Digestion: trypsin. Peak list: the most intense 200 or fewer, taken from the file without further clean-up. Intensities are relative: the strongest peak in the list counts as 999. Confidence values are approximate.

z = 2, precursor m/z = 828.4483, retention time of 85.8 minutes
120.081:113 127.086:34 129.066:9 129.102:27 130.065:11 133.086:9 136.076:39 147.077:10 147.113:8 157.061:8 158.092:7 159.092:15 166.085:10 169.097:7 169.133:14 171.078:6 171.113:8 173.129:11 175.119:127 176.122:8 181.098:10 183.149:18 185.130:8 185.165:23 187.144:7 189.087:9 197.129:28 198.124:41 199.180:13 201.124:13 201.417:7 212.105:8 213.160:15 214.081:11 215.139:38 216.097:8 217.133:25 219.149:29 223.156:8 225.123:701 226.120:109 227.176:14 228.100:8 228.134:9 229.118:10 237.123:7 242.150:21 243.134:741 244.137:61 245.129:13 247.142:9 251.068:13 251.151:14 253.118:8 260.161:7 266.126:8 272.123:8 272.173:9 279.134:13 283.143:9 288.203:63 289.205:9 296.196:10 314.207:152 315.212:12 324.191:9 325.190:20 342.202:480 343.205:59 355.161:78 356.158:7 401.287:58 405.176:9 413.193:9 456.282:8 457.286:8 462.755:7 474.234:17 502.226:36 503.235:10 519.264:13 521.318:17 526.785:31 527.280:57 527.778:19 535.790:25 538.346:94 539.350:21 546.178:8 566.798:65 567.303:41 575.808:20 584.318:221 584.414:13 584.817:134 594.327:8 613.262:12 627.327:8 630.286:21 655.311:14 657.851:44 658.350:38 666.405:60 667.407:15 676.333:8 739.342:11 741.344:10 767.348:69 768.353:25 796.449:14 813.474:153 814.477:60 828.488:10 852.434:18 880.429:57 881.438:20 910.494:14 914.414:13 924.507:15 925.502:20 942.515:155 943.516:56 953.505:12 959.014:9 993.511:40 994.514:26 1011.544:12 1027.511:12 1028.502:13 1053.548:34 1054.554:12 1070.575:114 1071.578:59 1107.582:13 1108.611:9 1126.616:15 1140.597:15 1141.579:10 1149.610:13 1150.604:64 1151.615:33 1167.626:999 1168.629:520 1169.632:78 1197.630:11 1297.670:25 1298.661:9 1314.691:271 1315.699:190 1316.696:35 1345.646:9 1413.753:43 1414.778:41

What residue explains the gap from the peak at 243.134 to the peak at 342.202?
Between the peaks lies a gap of 99.068, matching valine (V), for which the residue mass is 99.068.

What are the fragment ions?
120.081 Imm-F | 158.092 y1-NH3 | 175.119 y1 | 176.122 y1 13C | 185.165 int IV-CO | 198.124 int PQ-CO | 199.180 int IL-CO | 213.160 int IV | 215.139 a2 | 217.133 int FP-CO | 219.149 int VF-CO | 223.156 int HI-CO | 225.123 b2-H2O | 226.120 int PQ | 227.176 int IL | 243.134 b2 | 244.137 b2 13C | 245.129 int FP | 247.142 int VF | 251.151 int HI | 266.126 int QH | 288.203 y2 | 289.205 y2 13C | 314.207 a3 | 315.212 a3 13C | 324.191 b3-H2O | 342.202 b3 | 343.205 b3 13C | 355.161 int PQE | 401.287 y3 | 405.176 int QEF | 413.193 int FQH | 462.755 y7-H2O^2 | 502.226 int FPQE | 521.318 y4-NH3 | 526.785 y8-H2O^2 | 527.280 y8-NH3^2 | 527.778 y8-NH3^2 13C | 535.790 y8^2 | 538.346 y4 | 539.350 y4 13C | 575.808 y9-NH3^2 | 584.318 y9^2 | 584.817 y9^2 13C | 630.286 int PQEFQ | 657.851 y10^2 | 658.350 y10^2 13C | 666.405 y5 | 667.407 y5 13C | 676.333 b11-NH3^2 | 767.348 int PQEFQH | 768.353 int PQEFQH 13C | 796.449 y6-NH3 | 813.474 y6 | 814.477 y6 13C | 924.507 y7-H2O | 942.515 y7 | 943.516 y7 13C | 1053.548 y8-NH3 | 1054.554 y8-NH3 13C | 1070.575 y8 | 1071.578 y8 13C | 1149.610 y9-H2O | 1150.604 y9-NH3 | 1151.615 y9-NH3 13C | 1167.626 y9 | 1168.629 y9 13C | 1169.632 y9 13C2 | 1297.670 y10-NH3 | 1314.691 y10 | 1315.699 y10 13C | 1316.696 y10 13C2 | 1413.753 y11

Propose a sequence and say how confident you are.
(ac)-SIVFPQEFQHILR, high, 99%

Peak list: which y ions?
y1, y2, y3, y4, y5, y6, y7, y8, y9, y10 and y11.